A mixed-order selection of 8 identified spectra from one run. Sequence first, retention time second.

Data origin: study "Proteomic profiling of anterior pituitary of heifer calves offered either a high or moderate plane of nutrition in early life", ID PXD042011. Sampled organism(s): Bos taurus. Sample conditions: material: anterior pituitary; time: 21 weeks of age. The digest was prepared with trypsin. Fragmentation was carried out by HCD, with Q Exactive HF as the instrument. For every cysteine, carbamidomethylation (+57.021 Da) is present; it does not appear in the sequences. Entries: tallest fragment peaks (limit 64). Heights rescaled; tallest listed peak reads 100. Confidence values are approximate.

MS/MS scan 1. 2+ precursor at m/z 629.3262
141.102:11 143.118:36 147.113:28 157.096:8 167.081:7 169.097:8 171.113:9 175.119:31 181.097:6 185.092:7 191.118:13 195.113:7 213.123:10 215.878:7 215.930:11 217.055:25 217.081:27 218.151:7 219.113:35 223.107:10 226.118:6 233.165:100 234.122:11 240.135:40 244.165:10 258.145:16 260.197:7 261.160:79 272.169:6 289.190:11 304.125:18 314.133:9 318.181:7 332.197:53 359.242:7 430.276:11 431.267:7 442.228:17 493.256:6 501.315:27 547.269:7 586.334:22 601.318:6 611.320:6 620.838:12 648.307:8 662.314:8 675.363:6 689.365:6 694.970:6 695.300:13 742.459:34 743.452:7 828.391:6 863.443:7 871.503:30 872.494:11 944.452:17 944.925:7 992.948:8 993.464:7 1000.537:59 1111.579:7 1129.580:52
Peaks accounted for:
  147.113 y1
  261.160 y2
  318.181 y3
  431.267 y4
  872.494 y8
  1000.537 y9
  1111.579 y10-H2O
  1129.580 y10
Ranked matches:
1) QEQALQELGNK	very high
Elution time: 24.8 minutes

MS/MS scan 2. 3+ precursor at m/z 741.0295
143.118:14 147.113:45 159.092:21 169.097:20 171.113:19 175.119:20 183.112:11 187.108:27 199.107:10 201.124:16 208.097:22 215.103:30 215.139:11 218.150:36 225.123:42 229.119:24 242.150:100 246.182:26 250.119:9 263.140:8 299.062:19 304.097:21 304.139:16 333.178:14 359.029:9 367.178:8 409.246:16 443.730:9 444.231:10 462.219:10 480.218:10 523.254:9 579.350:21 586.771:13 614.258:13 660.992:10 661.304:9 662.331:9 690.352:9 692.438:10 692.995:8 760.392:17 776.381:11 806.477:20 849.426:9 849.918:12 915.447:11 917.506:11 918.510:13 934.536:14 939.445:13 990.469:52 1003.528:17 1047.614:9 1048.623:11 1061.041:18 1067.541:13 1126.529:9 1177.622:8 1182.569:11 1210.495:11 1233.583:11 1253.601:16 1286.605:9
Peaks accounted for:
  147.113 y1
  159.092 immonium W
  201.124 y2-NH3
  218.150 y2
  225.123 b2-NH3
  242.150 b2
  333.178 y3
  462.219 y4
  614.258 internal PTWND
  662.331 y6
  776.381 y7
  939.445 y8
  990.469 y17²⁺
  1067.541 y9
  1182.569 y10
  1253.601 y11
Ranked matches:
1) LQPTWNDLADKYNSLEDAK	very high
Elution time: 62.9 minutes

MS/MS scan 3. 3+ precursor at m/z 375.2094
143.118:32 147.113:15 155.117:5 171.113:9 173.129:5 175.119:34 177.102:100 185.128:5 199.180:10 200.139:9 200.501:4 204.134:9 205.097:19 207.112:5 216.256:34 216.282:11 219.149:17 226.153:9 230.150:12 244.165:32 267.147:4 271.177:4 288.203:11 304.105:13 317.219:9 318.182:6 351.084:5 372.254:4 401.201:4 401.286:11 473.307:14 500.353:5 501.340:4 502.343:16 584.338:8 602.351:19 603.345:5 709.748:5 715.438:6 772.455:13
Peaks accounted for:
  143.118 internal GL-CO
  147.113 y1
  171.113 internal GL
  177.102 a2
  205.097 b2
  226.153 y2-H2O
  230.150 internal TK
  244.165 y2
  318.182 internal FGL
  401.201 internal GLET
  473.307 y4
  584.338 y5-H2O
  602.351 y5
  715.438 y6
  772.455 y7
Ranked matches:
1) GFFGLETKPK	very high
Elution time: 41.0 minutes

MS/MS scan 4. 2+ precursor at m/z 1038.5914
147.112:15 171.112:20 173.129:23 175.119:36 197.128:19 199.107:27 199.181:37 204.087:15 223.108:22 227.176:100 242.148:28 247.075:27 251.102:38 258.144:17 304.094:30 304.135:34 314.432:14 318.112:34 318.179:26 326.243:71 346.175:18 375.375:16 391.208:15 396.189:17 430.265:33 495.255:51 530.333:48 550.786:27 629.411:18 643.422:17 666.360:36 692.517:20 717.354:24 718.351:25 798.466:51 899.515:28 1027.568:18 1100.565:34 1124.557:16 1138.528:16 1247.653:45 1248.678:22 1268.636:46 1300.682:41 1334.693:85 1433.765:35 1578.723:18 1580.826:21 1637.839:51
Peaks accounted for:
  147.112 y1
  199.181 a2
  227.176 b2
  258.144 internal GLS
  318.179 internal IGF
  326.243 b3
  430.265 y4
  643.422 b6
  798.466 y8
  899.515 y9
  1027.568 y10
  1247.653 y12
  1334.693 y13
  1433.765 y14
  1580.826 y15
  1637.839 y16
Ranked matches:
1) LIVIGFVSGYQTPTGLSPVK	very high
Elution time: 93.4 minutes

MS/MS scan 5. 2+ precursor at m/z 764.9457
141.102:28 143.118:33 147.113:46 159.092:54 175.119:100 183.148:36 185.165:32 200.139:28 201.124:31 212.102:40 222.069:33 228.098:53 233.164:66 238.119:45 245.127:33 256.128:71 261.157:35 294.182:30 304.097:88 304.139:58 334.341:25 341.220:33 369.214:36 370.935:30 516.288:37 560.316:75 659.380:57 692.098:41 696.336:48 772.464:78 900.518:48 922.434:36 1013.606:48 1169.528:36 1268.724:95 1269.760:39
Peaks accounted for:
  175.119 y1
  233.164 a2
  238.119 internal PSA-H2O
  256.128 internal PSA
  261.157 b2
  369.214 internal PSAL
  516.288 b5
  560.316 y6
  659.380 y7
  772.464 y8
  900.518 y9
  1013.606 y10
  1268.724 y13
Ranked matches:
1) IFPSALQLVASGAVR	very high
Elution time: 87.2 minutes

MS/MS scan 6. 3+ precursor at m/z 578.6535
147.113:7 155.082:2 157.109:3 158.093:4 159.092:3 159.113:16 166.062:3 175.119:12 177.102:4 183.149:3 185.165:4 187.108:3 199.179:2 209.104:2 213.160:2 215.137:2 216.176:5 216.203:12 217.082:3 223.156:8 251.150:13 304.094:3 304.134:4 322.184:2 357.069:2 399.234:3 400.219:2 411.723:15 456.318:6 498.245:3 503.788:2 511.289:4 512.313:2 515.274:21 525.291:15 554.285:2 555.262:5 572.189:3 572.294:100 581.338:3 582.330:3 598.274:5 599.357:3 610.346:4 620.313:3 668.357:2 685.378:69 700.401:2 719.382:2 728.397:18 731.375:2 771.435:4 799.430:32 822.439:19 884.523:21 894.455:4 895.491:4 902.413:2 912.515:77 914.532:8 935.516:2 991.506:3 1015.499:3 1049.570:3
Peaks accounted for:
  155.082 internal GP
  157.109 y1-H2O
  158.093 y1-NH3
  159.092 immonium W
  175.119 y1
  217.082 internal SE
  223.156 internal LH-CO
  251.150 internal LH
  399.234 b3
  400.219 b7²⁺
  411.723 y7²⁺
  498.245 y4-NH3
  503.788 y9²⁺
  512.313 b4
  515.274 y4
  525.291 b9²⁺
  555.262 y5-NH3
  572.294 y5
  581.338 b5-H2O
  582.330 b5-NH3
  599.357 b5
  610.346 b11²⁺
  668.357 y12²⁺
  685.378 y6
  700.401 a6
  728.397 b6
  771.435 a7
  799.430 b7
  822.439 y7
  884.523 a8
  895.491 b8-NH3
  912.515 b8
  935.516 y8
  1049.570 b9
Ranked matches:
1) RLELSEALHLGPGWR	very high
Elution time: 66.2 minutes

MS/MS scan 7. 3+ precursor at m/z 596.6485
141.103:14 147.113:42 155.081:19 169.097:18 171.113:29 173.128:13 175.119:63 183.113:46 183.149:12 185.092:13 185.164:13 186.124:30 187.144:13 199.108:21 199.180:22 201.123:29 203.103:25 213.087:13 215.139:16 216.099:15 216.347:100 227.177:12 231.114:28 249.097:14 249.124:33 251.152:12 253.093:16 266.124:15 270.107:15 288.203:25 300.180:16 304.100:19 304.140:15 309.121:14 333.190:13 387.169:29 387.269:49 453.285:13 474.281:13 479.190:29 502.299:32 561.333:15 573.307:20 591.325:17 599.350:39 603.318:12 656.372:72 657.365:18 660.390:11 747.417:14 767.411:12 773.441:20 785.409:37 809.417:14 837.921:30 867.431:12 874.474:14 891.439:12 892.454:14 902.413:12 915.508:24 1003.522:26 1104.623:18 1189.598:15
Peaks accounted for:
  171.113 b2
  175.119 y1
  270.107 internal GPD
  288.203 y2
  300.180 y5²⁺
  387.269 y3
  474.281 internal VFRA
  502.299 y4
  599.350 y5
  656.372 y6
  767.411 y7-H2O
  773.441 b7
  785.409 y7
  809.417 y14²⁺
  837.921 y15²⁺
  874.474 b8
  1003.522 b9
  1189.598 b11
Ranked matches:
1) LGVFRAETEEGPDVLR	very high
Elution time: 53.0 minutes

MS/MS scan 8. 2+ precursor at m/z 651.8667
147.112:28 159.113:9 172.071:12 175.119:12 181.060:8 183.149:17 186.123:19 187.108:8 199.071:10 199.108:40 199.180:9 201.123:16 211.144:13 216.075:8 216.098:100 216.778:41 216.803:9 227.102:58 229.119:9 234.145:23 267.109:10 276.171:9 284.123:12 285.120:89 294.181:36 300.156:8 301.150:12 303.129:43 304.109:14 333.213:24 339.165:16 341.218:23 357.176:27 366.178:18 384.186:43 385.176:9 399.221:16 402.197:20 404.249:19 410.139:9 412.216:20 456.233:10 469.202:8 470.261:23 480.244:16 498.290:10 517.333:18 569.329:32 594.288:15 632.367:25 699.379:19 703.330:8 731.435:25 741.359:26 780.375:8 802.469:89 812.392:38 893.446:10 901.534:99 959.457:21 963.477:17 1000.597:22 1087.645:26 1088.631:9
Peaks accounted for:
  147.112 y1
  159.113 internal SV-CO
  187.108 internal SV
  199.071 b2-NH3
  201.123 internal DL-CO
  216.098 b2
  229.119 internal DL
  234.145 y2
  285.120 b3-H2O
  300.156 internal DLA
  301.150 internal NSV
  303.129 b3
  333.213 y3
  384.186 b4-H2O
  385.176 b4-NH3
  399.221 internal AVDL
  402.197 b4
  404.249 y4
  517.333 y5
  632.367 y6
  731.435 y7
  802.469 y8
  901.534 y9
  1000.597 y10
  1087.645 y11
Ranked matches:
1) TNSVVAVDLAVSK	very high
Probably co-isolated: IPEGKPENQFAFNGEFK (3+, m/z 651.32): b2 211.144, y2 294.181, y4 480.244, y5 594.288, y6 741.359, y7 812.392, y8 959.457
Elution time: 50.1 minutes